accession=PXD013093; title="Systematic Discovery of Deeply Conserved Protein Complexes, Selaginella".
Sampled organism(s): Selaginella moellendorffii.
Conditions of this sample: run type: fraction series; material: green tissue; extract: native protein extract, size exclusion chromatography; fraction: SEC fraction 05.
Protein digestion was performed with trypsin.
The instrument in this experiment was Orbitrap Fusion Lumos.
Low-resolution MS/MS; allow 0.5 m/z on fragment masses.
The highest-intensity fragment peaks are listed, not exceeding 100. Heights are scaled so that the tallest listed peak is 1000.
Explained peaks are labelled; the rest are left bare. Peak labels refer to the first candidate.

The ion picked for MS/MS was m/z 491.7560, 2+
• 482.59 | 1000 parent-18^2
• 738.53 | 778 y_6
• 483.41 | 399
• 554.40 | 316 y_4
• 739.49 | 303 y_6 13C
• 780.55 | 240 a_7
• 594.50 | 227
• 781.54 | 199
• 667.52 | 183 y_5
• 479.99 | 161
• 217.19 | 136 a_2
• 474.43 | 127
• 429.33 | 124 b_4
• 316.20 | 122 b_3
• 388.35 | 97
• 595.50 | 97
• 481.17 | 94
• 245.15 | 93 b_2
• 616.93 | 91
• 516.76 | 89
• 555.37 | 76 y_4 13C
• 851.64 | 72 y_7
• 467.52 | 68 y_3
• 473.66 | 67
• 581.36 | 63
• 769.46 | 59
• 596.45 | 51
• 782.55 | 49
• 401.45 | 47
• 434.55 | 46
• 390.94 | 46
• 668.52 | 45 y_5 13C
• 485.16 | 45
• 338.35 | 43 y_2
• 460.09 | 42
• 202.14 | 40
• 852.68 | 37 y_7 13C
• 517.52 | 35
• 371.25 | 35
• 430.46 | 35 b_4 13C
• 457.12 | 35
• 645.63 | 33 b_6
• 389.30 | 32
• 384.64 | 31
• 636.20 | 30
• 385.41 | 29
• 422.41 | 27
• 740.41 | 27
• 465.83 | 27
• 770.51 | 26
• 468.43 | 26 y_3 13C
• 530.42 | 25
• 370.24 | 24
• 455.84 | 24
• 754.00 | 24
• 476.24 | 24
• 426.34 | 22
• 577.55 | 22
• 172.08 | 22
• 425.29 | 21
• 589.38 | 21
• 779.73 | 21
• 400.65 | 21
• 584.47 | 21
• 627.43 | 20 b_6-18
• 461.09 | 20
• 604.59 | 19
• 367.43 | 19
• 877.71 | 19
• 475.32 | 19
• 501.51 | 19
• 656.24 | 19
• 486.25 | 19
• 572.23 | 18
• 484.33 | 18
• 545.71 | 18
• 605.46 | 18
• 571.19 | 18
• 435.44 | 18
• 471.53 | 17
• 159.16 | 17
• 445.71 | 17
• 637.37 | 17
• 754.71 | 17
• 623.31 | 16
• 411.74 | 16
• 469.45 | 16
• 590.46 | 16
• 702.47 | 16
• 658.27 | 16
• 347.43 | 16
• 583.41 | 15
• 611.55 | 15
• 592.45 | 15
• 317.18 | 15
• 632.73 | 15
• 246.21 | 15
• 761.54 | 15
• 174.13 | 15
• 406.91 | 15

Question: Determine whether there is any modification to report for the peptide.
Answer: No, there is none to report.

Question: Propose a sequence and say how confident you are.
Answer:
  MLALSEYR (prob. 0.99)